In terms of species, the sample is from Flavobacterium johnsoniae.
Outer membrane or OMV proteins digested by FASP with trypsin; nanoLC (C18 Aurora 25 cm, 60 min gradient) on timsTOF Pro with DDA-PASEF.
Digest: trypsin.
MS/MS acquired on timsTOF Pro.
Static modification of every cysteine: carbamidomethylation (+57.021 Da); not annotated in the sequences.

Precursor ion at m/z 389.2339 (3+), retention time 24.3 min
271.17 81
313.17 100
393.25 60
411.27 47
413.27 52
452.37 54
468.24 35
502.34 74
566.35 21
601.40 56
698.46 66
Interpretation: KAMHPVTILR (confidence 90%)
Modifications: none
Calculated mass: 1164.6801 Da
Share of listed intensity explained: 64%
Protein: FAD-binding oxidoreductase (SAMN05444388_102371, A0A1M5J458)
Position in protein: 958-967
Precursor neutral mass: 1164.680 Da
Annotation:
502.34: y4
601.40: y5
698.46: y6
468.24: b4
271.17: y2-NH3
313.17: b3-H2O